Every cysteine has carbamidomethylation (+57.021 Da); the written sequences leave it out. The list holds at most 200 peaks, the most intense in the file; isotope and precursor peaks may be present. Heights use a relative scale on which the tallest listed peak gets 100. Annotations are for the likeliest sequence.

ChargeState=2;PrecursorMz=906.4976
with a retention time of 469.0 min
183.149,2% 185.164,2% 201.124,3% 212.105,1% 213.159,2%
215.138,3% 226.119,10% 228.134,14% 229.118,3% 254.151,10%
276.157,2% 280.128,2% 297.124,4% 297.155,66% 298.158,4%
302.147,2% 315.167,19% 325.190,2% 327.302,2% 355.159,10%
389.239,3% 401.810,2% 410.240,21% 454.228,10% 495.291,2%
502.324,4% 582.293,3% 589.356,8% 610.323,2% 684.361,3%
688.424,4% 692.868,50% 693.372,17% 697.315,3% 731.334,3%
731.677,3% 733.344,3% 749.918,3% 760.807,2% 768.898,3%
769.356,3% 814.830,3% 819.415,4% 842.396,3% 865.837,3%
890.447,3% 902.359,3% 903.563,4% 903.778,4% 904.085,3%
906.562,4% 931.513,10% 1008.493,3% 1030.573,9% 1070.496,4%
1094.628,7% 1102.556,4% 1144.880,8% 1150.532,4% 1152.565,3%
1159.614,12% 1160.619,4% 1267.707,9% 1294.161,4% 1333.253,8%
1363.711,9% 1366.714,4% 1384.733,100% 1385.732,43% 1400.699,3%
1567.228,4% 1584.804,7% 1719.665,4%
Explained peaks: 201.124 = internal-SL; 226.119 = internal-PQ; 228.134 = b2; 229.118 = internal-EV; 276.157 = y2; 297.155 = b3-H2O; 298.158 = b3-H2O M+1; 315.167 = b3; 355.159 = internal-PQE; 389.239 = y3; 410.240 = b4-H2O; 454.228 = internal-PQEV; 502.324 = y4; 589.356 = y5; 684.361 = y12-NH3++; 688.424 = y6; 692.868 = y12++; 693.372 = y12++ M+1; 697.315 = internal-PQEVQD; 931.513 = y8; 1030.573 = y9; 1159.614 = y10; 1160.619 = y10 M+1; 1366.714 = y12-H2O; 1384.733 = y12; 1385.732 = y12 M+1
Peptide: (carb)-IASLPQEVQDVSLLEK
Confidence in the match: 99%
Monoisotopic mass: 1810.9676 Da; Mass error: +7.2 ppm; Intensity explained: 71%; Backbone bonds with an ion: 11 of 15; Protein's organism: Homo sapiens; Precursor neutral mass: 1810.981 Da; Residues whose order the peaks leave open: I1-A2, P5-Q6, Q9-D10, E15-K16

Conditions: Species sampled: Homo sapiens. Sample conditions: material: cell lysate tryptic digest; method: 1D RP UHPLC-MS/MS, 600 min gradient. Proteolysis was carried out with trypsin. Fragmented using HCD.